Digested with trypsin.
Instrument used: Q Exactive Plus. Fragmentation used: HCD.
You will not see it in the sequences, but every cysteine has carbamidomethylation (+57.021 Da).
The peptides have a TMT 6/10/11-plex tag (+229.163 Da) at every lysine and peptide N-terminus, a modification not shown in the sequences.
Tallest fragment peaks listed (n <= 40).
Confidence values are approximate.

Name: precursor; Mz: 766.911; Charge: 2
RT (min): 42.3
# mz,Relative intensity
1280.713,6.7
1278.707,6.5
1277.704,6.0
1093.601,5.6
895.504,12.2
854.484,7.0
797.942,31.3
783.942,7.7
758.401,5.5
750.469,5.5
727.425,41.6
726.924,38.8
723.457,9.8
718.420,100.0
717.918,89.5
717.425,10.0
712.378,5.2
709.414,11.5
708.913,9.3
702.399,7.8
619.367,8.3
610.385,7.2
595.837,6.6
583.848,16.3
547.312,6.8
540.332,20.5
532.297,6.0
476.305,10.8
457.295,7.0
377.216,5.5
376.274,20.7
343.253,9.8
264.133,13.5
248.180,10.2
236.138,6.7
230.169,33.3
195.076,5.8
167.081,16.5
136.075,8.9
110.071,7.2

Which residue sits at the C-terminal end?
K, lysine.

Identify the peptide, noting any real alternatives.
LNT[+79.9663]GDFSLK 99%

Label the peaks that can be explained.
230.17 [tag ion], 343.25 [b1], 376.27 [y1], 457.30 [b2], 540.33 [b3-H3PO4], 712.38 [b5-H3PO4], 717.92 [precursor-H3PO4 2+], 718.42 [precursor-H3PO4 2+ isotope], 723.46 [y4], 758.40 [precursor-NH3 2+], 895.50 [y6]

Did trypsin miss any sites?
Zero.

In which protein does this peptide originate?
AKT1 substrate 1 (proline-rich) (akt1s1, E7EY34), residues 345 to 353.